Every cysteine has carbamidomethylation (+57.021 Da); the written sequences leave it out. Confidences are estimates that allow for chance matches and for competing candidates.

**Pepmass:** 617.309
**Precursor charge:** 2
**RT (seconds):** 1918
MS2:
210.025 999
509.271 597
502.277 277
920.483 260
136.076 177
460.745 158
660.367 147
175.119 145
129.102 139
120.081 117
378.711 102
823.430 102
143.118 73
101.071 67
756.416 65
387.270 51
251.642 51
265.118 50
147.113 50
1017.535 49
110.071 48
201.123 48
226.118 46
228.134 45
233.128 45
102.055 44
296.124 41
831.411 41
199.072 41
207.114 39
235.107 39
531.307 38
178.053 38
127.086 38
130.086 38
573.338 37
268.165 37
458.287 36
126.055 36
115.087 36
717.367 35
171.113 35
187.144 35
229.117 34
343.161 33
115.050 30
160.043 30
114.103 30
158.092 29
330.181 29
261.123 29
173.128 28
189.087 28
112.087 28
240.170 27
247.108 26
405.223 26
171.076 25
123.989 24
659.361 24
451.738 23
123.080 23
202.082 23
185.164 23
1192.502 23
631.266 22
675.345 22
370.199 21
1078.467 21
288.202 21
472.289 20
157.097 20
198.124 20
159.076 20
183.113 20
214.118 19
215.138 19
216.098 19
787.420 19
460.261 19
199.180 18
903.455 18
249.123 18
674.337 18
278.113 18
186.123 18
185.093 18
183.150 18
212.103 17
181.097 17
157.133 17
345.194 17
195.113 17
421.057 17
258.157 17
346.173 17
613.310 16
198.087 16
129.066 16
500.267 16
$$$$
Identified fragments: y1 +R 175.12, y2 +L 288.20, y3 +V 387.27, y5 +AD 573.34, y6 +S 660.37, y7 +Y 823.43, y8 +P 920.48, y8²⁺ 460.75, y9 +P 1017.54, y9²⁺ 509.27, y1-NH3 158.09, y8-NH3 903.46, y8-H2O²⁺ 451.74, y9-H2O²⁺ 500.27, b2-H2O 199.07, b3-H2O 296.12, a1 102.06, a2 189.09, immonium R-NH3 112.09, immonium Y 136.08
Putative peptide: ESPPYSADVLR
Certainty: high
PTMs: none | Molecular formula: C54H84N14O19 | Bonds covered: 8 of 10 | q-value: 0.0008

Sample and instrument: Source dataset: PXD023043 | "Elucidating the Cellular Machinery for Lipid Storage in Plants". organism=Nicotiana benthamiana. Conditions of this sample: material: leaf GFP affinity capture eluate; extract: GFP-Trap pull-down, in-gel trypsin digest. Proteins were cut into peptides with trypsin. What were the spectra measured on? Q Exactive.